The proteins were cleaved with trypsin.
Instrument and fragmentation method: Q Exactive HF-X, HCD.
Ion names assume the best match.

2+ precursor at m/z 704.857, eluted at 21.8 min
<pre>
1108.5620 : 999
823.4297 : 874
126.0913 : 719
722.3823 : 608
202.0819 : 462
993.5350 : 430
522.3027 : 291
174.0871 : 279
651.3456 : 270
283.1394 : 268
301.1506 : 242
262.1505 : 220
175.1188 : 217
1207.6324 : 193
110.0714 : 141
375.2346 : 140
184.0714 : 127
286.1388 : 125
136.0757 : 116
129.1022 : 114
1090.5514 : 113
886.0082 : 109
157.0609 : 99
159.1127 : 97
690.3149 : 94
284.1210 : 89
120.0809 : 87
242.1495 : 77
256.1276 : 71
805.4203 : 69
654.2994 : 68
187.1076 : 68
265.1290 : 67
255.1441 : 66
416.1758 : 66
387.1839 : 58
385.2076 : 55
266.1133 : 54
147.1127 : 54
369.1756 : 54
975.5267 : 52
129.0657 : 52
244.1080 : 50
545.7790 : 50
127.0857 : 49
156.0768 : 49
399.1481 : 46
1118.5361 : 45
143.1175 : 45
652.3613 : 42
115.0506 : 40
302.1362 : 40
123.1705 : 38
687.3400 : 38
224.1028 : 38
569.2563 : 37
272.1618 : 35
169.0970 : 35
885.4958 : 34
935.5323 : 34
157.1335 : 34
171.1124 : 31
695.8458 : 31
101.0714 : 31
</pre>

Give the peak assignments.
{"y9": 1108.5620, "y7": 823.4297, "imm K(ac)-NH3": 126.0913, "y6": 722.3823, "b2": 202.0819, "y8": 993.5350, "y4": 522.3027, "a2": 174.0871, "y5": 651.3456, "b3-H2O": 283.1394, "b3": 301.1506, "y2": 262.1505, "y1": 175.1188, "y10": 1207.6324, "y3": 375.2346, "b2-H2O": 184.0714, "internal DK[Acetyl]": 286.1388, "y9-H2O": 1090.5514, "internal SV-CO": 159.1127, "b3-NH3": 284.1210, "imm F": 120.0809, "y7-H2O": 805.4203, "internal SV": 187.1076, "b4": 416.1758, "internal DK[Acetyl]T": 387.1839, "internal VDK[Acetyl]": 385.2076, "internal DK[Acetyl]T-H2O": 369.1756, "y8-H2O": 975.5267, "y9-H2O 2+": 545.7790, "b4-NH3": 399.1481, "imm K(ac)": 143.1175, "internal SVD": 302.1362, "b5-NH3": 569.2563, "internal K[Acetyl]T": 272.1618, "internal SV-H2O": 169.0970, "p-H2O 2+": 695.8458}

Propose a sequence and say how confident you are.
NSVDK[Acetyl]TAEFLSR (prob. 0.99)

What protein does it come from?
DNA helicase RecQ (SCO4577, Q9XAR9), residues 258 to 269.